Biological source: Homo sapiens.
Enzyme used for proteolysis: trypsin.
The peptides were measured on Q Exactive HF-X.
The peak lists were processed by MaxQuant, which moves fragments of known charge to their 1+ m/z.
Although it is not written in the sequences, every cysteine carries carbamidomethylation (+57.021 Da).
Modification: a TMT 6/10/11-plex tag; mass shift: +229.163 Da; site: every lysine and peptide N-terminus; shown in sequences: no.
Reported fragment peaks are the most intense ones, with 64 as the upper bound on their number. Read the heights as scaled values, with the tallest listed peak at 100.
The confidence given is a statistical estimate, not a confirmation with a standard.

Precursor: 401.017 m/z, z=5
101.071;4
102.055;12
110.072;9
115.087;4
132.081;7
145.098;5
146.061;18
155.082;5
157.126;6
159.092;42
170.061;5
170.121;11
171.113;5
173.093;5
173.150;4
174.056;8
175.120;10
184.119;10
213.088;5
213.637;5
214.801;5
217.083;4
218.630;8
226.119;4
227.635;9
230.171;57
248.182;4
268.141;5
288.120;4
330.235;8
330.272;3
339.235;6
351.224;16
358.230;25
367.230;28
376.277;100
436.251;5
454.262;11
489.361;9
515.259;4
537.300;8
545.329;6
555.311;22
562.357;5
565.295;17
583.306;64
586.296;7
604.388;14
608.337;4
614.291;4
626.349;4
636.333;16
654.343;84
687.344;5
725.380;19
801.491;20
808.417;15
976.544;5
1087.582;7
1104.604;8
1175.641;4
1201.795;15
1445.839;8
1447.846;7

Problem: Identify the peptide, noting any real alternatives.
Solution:
1. HSEAATAQREEWK [almost certain, 99%]

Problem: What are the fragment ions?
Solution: Imm-Q at 101.071, Imm-E at 102.055, Imm-H at 110.072, int. AT-CO at 145.098, int. AT-H2O at 155.082, Imm-W at 159.092, int. AT at 173.093, b1(2+) at 184.119, int. SE at 217.083, b2-H2O(2+) at 218.630, b2(2+) at 227.635, cleaved tag at 230.171, int. SEA at 288.120, a1 at 339.235, b1 at 367.230, y1 at 376.277, b2-H2O at 436.251, b2 at 454.262, y2-NH3 at 545.329, a3 at 555.311, y2 at 562.357, b3-H2O at 565.295, b3 at 583.306, a4 at 626.349, b4-H2O at 636.333, b4 at 654.343, b5 at 725.380, b6-H2O at 808.417, y5 at 976.544, y6-NH3 at 1087.582, y6 at 1104.604, y7 at 1175.641